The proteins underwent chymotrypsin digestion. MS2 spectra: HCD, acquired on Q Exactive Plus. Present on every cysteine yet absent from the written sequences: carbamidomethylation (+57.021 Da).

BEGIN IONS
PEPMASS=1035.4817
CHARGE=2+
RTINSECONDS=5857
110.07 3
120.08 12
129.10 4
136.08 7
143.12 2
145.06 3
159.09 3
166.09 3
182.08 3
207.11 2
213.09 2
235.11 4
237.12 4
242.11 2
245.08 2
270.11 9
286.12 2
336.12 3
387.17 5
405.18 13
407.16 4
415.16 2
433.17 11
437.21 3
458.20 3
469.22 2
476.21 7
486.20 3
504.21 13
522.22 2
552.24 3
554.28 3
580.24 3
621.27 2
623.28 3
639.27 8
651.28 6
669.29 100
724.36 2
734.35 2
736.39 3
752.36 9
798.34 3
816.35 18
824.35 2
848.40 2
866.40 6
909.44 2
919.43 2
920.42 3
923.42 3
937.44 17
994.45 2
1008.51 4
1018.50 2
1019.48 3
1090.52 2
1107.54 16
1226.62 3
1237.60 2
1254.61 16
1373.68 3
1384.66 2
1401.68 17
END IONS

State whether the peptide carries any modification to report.
Yes. Mods: deamidation on N15.

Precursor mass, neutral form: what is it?
With 1.00728 as the proton mass, (m/z − 1.00728) × 2 = 2068.949 Da.

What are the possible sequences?
1) IGHESDINAVAFFPN[Deamidated]GYAF | 95%

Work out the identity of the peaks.
669.29 = y(6), 816.35 = y(7), 937.44 = b(9), 1401.68 = b(13), 1107.54 = b(11), 1254.61 = b(12), 504.21 = int PN[Deamidated]GYA, 120.08 = imm F, 433.17 = int PN[Deamidated]GY, 270.11 = int PN[Deamidated]G, 752.36 = b(7), 639.27 = b(6), 136.08 = imm Y, 866.40 = b(8), 235.11 = int YA, 237.12 = y(2), 407.16 = int N[Deamidated]GYA, 437.21 = b(4), 1373.68 = a(13), 1226.62 = a(12), 554.28 = b(11)^2, 166.09 = y(1), 336.12 = int N[Deamidated]GY, 110.07 = imm H, 1019.48 = b(10)-NH3, 920.42 = b(9)-NH3, 213.09 = int PN[Deamidated], 469.22 = b(9)^2, 621.27 = b(6)-H2O, 724.36 = a(7), 1384.66 = b(13)-NH3, 1018.50 = b(10)-H2O, 1090.52 = b(11)-NH3, 734.35 = b(7)-H2O, 909.44 = a(9), 143.12 = a(2), 919.43 = b(9)-H2O, 207.11 = int YA-CO